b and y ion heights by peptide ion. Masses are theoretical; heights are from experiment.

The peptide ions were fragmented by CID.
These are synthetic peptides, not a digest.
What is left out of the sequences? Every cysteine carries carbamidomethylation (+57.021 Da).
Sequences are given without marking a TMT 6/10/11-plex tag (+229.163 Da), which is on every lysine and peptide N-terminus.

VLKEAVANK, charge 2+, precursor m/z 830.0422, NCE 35
329.2386 25 b1
330.7157 3 y4²⁺
366.2343 1 y5²⁺
376.2757 50 y1
442.3227 18 b2
464.8152 10 b4²⁺
490.3187 51 y2
500.3338 9 b5²⁺
549.8680 11 b6²⁺
561.3558 95 y3
585.3865 12 b7²⁺
609.3845 33 y7²⁺
642.4080 25 b8²⁺
660.4242 49 y4
665.9266 88 y8²⁺
731.4613 99 y5
799.5806 100 b3
860.5039 63 y6
928.6232 93 b4
999.6603 69 b5
1098.7288 96 b6
1169.7659 58 b7
1217.7618 43 y7
1283.8087 52 b8
1330.8458 57 y8

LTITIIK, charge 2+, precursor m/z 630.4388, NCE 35
343.2543 43 b1
376.2757 57 y1
444.3019 53 b2
489.3598 72 y2
557.3860 48 b3
602.4438 100 y3
658.4337 39 b4
703.4915 97 y4
771.5178 44 b5
816.5756 45 y5
884.6018 33 b6
917.6233 89 y6

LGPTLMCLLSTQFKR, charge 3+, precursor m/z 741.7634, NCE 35
343.2543 15 b1
400.2757 9 b2
404.2556 1 y4²⁺
454.7794 2 y5²⁺
498.2954 5 y6²⁺
532.3768 5 y2
554.8375 5 y7²⁺
598.3762 9 b4
611.3795 7 y8²⁺
679.4453 6 y3
691.3948 5 y9²⁺
711.4603 39 b5
756.9150 9 y10²⁺
807.5038 5 y4
813.4571 9 y11²⁺
842.5007 15 b6
863.9809 2 y12²⁺
908.5515 9 y5
912.5073 40 y13²⁺
941.0180 100 y14²⁺
995.5836 18 y6
1002.5314 12 b7
1025.0857 22 b14²⁺
1108.6676 17 y7
1115.6155 11 b8
1221.7517 4 y8
1228.6995 4 b9
1315.7316 1 b10
1381.7823 5 y9
1512.8228 2 y10
1726.9546 2 y12

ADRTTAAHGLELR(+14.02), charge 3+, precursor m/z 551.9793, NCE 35
189.1346 5 y1
286.6713 2 b3²⁺
302.2187 34 y2
337.1952 1 b4²⁺
369.7165 7 y6²⁺
387.7190 2 b5²⁺
405.2350 2 y7²⁺
416.2343 8 b2
423.2375 2 b6²⁺
431.2613 1 y3
440.7536 1 y8²⁺
458.7561 5 b7²⁺
491.2774 1 y9²⁺
527.2856 15 b8²⁺
541.8013 5 y10²⁺
544.3453 5 y4
555.7963 9 b9²⁺
601.3668 11 y5
612.3383 20 b10²⁺
619.8518 11 y11²⁺
673.3831 1 b4
676.8596 100 b11²⁺
733.4017 13 b12²⁺
738.4257 5 y6
809.4628 2 y7
880.4999 2 y8
916.5049 2 b7

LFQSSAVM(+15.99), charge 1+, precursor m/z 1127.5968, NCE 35
343.2543 2 b1
490.3227 7 b2
618.3813 14 b3
705.4133 12 b4
785.3498 2 y7
792.4453 19 b5
863.4824 59 b6
962.5508 100 b7